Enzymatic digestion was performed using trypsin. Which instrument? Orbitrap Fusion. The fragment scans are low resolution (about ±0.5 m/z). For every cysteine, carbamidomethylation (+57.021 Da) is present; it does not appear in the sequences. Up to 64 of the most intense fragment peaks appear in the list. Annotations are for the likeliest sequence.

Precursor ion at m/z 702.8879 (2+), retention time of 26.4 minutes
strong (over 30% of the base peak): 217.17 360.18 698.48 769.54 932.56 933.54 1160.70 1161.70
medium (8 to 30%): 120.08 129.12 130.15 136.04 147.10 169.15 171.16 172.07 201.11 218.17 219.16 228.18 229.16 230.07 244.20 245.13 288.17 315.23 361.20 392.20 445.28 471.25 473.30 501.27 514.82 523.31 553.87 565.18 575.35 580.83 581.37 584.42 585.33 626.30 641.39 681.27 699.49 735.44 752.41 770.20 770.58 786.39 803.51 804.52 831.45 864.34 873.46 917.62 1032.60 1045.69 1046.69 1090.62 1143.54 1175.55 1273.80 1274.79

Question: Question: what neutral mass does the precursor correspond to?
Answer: 1403.761 Da, the result of (m/z minus 1.00728) times 2.

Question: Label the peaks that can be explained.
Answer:
147.10	y1
218.17	y2
315.23	y3
471.25	y4
584.42	y5
698.48	y6
769.54	y7
932.56	y8
1045.69	y9
523.31	y9++
1160.70	y10
580.83	y10++
1273.80	y11
245.13	b2
360.18	b3
473.30	b4
1090.62	b9
129.12	y1-H2O
201.11	y2-NH3
217.17	a2
445.28	a4
136.04	imm Y
361.20	b3 iso1
699.49	y6 iso1
933.54	y8 iso1
1046.69	y9 iso1
1161.70	y10 iso1
1274.79	y11 iso1

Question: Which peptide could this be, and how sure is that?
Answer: MLDLYANIRPAK (0.99)